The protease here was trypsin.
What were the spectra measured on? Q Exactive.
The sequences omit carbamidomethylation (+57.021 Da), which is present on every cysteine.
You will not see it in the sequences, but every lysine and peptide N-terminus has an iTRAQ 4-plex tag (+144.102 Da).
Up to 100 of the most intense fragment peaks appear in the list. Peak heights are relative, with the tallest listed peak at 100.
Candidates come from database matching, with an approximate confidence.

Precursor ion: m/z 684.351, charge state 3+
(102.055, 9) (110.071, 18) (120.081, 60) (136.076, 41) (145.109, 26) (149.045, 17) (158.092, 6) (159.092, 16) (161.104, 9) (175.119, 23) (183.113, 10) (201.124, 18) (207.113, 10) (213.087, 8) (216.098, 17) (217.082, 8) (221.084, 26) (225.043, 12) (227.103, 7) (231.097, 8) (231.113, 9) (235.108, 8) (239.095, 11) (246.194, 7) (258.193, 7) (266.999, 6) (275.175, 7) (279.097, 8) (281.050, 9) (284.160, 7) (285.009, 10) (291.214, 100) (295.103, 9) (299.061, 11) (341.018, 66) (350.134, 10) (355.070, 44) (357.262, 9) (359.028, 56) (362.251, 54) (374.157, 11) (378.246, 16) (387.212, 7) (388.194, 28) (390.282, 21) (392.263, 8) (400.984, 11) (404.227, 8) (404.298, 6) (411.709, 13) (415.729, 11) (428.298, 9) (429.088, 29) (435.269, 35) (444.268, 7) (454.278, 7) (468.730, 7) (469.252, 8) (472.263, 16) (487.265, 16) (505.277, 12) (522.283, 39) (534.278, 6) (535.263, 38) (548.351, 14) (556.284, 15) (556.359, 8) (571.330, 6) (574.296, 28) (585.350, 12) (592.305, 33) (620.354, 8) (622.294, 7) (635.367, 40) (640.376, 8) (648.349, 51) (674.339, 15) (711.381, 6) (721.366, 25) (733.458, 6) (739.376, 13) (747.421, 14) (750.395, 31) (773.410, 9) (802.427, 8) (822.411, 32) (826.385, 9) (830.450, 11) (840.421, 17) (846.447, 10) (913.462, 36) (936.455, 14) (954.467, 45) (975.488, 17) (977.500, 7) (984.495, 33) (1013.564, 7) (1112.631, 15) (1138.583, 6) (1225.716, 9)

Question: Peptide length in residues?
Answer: It contains 16 residues.

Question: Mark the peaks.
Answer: y_1 (291.214) | y_2 (362.251) | y_3 (522.283) | y_4 (635.367) | y_5 (750.395) | y_6 (913.462) | y_7 (984.495) | b_3 (404.227) | b_4 (505.277) | b_5 (592.305) | b_6 (739.376) | b_7 (840.421) | b_8 (954.467) | b_10 (1138.583) | b_4-H2O (487.265) | b_5-H2O (574.296) | b_6-H2O (721.366) | b_7-H2O (822.411) | b_8-H2O (936.455) | a_6 (711.381) | internal-AYD (350.134) | imm. F (120.081) | imm. Y (136.076) | whole tag (145.109)

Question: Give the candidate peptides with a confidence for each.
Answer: TASTSFTNIAYDLCAK
P(correct): 99%
Other possibilities: none close

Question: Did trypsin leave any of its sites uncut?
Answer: None.

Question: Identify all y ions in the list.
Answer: y1, y2, y3, y4, y5, y6 and y7.

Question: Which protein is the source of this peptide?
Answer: Heparan sulfate 2-O-sulfotransferase 1 (Hs2st1, Q8R3H7), residues 84 to 99.